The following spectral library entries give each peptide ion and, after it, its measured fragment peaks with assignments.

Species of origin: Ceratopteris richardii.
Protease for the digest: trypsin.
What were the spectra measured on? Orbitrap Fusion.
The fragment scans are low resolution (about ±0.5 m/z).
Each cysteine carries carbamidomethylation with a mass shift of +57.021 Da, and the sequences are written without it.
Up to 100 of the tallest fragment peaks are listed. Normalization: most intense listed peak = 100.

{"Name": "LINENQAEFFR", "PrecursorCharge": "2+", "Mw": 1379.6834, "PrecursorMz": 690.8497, "mz": [213.23,243.84,322.31,341.22,426.26,455.49,457.18,469.19,470.30,499.30,510.42,559.53,568.59,569.24,570.08,577.93,584.17,590.94,598.35,599.41,601.43,607.71,609.17,613.51,614.20,615.46,617.21,619.27,620.11,625.22,626.90,646.62,657.89,664.62,667.52,669.09,670.18,671.08,672.16,673.30,674.41,677.34,678.41,679.43,680.49,681.67,682.37,695.17,702.12,713.89,715.22,746.65,750.16,751.07,752.56,767.23,777.58,783.54,785.18,785.93,786.63,790.30,797.80,821.05,822.05,823.52,851.30,852.39,856.46,869.35,871.01,873.66,884.63,885.62,894.44,895.50,896.48,911.36,912.48,913.52,914.57,915.63,919.60,927.83,928.72,929.75,952.11,952.76,967.48,978.21,1034.59,1039.53,1040.50,1041.43,1059.62,1154.51,1155.55,1156.45,1206.48,1207.44], "intensity": [4,3,6,4,8,4,4,16,7,5,4,6,3,7,8,31,4,5,11,3,3,3,5,11,4,5,3,14,8,6,4,4,3,5,3,17,8,3,6,22,4,4,8,8,5,22,17,3,3,8,3,3,13,3,3,3,4,5,17,10,3,4,5,19,6,4,3,3,3,3,3,3,5,7,4,7,6,18,15,7,5,3,4,8,100,22,5,4,3,5,3,8,10,7,5,27,12,4,4,3], "label": ["","","y2+","b3+","","","","y3+","","","","","","","","y9++","b5+","","y4+","y4+ M+1","","","","","","","","","","","","","","","","y5+","y5+ M+1","","","","","","","","","parent-H2O++","","","","","","","","","","","","b7+","","","","","","","","","","","","","","","","","","b8-NH3+","","y7+","","","","","","","","","","","","","","","y8+","","b9+","y9+","y9+ M+1","","b10+","b10+ M+1"]}
Reliability: almost certain